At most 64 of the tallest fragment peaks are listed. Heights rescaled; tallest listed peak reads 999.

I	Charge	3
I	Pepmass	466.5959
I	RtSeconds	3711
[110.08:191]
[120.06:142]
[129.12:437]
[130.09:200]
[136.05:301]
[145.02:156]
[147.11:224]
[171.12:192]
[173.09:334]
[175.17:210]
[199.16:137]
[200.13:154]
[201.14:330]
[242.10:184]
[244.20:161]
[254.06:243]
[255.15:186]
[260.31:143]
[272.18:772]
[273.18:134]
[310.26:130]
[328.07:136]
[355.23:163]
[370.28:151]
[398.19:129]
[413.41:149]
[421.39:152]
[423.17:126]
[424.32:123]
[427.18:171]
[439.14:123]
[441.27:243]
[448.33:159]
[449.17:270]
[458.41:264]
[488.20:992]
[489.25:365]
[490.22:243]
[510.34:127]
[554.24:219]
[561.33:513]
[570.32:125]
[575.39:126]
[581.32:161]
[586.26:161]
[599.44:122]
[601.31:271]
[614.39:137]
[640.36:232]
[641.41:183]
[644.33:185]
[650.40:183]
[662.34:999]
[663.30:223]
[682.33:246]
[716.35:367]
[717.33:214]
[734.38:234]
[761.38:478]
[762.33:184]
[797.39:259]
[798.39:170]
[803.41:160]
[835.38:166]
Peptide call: AKQLLQDISEPR (very strong, 99%)
Elemental formula: C60H104N18O20; Calculated monoisotopic mass: 1396.7674 Da; Precursor mass error: -1.1 ppm; Source protein: E3 ubiquitin-protein ligase RNF213 (Rnf213, E9Q555); Residues: 1366-1377; Protein's organism: Mus musculus; Residues whose order the peaks leave open: A1-K2, Q3-L4
Interpreted peaks:
175.17 y1+
200.13 b2+
201.14 y3++
272.18 y2+
423.17 y7++ or b4-H2O+
441.27 b4+
488.20 y4+
489.25 y4+ iso1
554.24 b5+
601.31 y5+
682.33 b6+
716.35 y6+
717.33 y6+ iso1
797.39 b7+
798.39 b7+ iso1

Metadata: The specimen is from Mus musculus. Sample conditions: material: foetal testis; time: embryonic day 16.5; genotype: wild type; treatment: benzonase; extract: anti-HA immunoprecipitation. The peptides result from digestion with trypsin. The fragmentation method was HCD, and the measurements were made on Orbitrap Fusion Lumos. Fragment m/z values are accurate only to about 0.5.